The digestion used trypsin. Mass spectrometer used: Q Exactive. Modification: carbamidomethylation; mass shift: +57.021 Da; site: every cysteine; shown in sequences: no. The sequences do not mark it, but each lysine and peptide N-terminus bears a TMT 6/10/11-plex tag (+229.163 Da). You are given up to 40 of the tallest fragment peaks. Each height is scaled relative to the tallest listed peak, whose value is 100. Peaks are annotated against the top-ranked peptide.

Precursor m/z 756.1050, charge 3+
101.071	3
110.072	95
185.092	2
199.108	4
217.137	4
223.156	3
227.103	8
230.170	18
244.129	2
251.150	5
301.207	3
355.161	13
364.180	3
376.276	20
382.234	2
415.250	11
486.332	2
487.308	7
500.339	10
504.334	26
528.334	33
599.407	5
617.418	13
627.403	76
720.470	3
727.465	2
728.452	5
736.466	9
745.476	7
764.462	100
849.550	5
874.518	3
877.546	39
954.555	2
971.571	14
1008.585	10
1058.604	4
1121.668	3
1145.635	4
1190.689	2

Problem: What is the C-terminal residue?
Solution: Residue: lysine (K).

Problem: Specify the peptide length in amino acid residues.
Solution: Residues: 16.

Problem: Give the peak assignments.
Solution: 376.276 (y1) | 504.334 (y2) | 617.418 (y3) | 745.476 (y4) | 874.518 (y5) | 971.571 (y6) | 1058.604 (y7) | 1145.635 (y8) | 301.207 (b1) | 415.250 (b2) | 528.334 (b3) | 627.403 (b4) | 764.462 (b5) | 877.546 (b6) | 1008.585 (b7) | 1121.668 (b8) | 487.308 (y2-17) | 599.407 (y3-18) | 727.465 (y4-18) | 728.452 (y4-17) | 1190.689 (b9-18) | 500.339 (a3) | 736.466 (a5) | 849.550 (a6) | 185.092 (int(SP)) | 199.108 (int(PE-28)) | 223.156 (int(HL-28)) | 227.103 (int(PE)) | 251.150 (int(HL)) | 355.161 (int(PEQ)) | 101.071 (immonium Q) | 110.072 (immonium H) | 230.170 (cleaved tag)

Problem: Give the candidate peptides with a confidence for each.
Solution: ANIVHLMLSSPEQIQK
Conf.: 99%

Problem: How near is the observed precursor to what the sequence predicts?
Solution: Computed m/z 756.1046, giving +0.5 ppm error.

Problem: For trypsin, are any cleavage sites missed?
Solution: Zero.

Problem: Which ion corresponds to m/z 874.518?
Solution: Ion: y5. m/z: 874.518. Corresponds to the last 5 residues (EQIQK), charge 1+.